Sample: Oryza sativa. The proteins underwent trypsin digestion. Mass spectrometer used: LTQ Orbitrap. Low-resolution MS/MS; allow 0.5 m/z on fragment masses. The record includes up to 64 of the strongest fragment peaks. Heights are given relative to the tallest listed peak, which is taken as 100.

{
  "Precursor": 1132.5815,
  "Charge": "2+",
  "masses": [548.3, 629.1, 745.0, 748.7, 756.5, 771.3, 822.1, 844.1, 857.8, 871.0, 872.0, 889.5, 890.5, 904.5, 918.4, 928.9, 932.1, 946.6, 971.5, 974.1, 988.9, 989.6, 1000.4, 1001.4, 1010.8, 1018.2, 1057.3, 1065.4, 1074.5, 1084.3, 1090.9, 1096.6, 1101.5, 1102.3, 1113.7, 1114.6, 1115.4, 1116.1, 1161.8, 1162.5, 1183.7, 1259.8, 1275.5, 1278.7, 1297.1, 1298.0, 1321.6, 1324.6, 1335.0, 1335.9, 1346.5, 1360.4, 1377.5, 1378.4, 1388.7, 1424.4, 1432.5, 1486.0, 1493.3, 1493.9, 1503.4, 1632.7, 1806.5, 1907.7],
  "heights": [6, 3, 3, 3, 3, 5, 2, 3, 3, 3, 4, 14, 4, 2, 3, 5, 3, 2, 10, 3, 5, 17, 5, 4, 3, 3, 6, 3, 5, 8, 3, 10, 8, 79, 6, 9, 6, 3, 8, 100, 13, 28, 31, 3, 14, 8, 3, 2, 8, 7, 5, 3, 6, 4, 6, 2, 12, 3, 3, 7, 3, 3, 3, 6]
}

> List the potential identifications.
- GIFWQEDIIPFFQNATIPK (almost certain)

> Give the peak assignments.
mz,ion
771.3,y7
918.4,y8
1065.4,y9
1162.5,y10
1275.5,y11
1388.7,y12
1632.7,y14
989.6,b8
1102.3,b9
1346.5,b11
1907.7,b16
971.5,b8-H2O
1084.3,b9-H2O
1074.5,a9

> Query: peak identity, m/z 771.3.
What appears at m/z 771.3 is y7, namely the last 7 residues (QNATIPK), charge 1+.

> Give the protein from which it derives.
UDP-arabinopyranose mutase 1 (UAM1, Q8H8T0), residues 289 to 307.